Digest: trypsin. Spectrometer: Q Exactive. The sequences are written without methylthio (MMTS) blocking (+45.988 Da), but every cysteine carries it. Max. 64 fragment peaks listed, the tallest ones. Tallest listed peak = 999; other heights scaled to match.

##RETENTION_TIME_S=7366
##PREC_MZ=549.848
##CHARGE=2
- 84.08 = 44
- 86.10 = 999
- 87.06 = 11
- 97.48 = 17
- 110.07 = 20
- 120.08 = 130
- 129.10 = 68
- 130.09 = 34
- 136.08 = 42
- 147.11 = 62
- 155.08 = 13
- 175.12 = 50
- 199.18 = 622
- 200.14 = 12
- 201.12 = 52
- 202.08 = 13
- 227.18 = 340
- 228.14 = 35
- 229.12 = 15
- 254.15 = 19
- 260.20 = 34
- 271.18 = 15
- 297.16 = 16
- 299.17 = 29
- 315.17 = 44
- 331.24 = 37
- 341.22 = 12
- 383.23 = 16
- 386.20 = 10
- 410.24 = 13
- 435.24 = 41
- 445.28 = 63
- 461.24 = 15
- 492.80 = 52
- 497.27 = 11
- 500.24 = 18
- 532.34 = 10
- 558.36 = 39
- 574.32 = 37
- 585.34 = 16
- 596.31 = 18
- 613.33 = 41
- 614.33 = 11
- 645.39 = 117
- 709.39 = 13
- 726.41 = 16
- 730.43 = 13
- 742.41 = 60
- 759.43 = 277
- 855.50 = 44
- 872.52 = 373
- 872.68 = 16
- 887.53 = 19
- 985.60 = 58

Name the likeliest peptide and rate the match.
LLLNSLNALK
Match probability: 99%

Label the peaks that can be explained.
L/I immonium at 86.10, a2 at 199.18, y8 at 872.52, b2 at 227.18, y7 at 759.43, y6 at 645.39, y1-18 at 129.10, y4 at 445.28, y1 at 147.11, y7-17 at 742.41, y9 at 985.60, internal-SL at 201.12, K-17 immonium at 84.08, y8-17 at 855.50, internal-LNS at 315.17, y5 at 558.36, y3 at 331.24, internal-LN at 228.14, y1-17 at 130.09, y2 at 260.20, internal-LNA at 299.17, internal-LNS-18 at 297.16, internal-NS at 202.08, internal-LN-28 at 200.14, internal-LLN at 341.22, N immonium at 87.06, internal-SLNA at 386.20

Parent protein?
Midasin (MDN1, Q12019), residues 2471 to 2480.

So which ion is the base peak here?
m/z 86.10, ion L/I immonium, the immonium ion of leucine or isoleucine.